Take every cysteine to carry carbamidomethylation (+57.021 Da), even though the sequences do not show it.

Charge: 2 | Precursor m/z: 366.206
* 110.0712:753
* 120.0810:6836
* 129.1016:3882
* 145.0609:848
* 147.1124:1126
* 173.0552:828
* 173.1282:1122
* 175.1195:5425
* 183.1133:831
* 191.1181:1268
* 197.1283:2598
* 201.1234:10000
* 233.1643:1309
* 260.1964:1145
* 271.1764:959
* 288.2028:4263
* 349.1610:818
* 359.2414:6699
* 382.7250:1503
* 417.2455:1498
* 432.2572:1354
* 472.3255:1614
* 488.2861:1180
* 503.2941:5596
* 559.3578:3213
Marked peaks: {"145.0609": "a2", "173.0552": "b2", "175.1195": "y1", "271.1764": "y2-NH3", "288.2028": "y2", "359.2414": "y3", "472.3255": "y4", "559.3578": "y5"}
Best candidate: DGSLALR
Chance of being right: 99%
PTMs: none | Formula: C30H54N10O11 | Monoisotopic mass: 730.3974 Da | Share of listed intensity explained: 36% | Precursor neutral mass: 730.397 Da

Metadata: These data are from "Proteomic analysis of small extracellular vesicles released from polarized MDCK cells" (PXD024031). Derived from Canis lupus familiaris. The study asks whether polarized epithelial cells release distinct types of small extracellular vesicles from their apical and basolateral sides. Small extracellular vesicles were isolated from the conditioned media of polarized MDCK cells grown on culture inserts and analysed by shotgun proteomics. Conditions of this sample: strain: MDCK; material: small extracellular vesicles (100,000 g pellet) from conditioned medium; medium: culture medium without fetal bovine serum. The sample was digested using trypsin. Mass spectrometer: Q Exactive.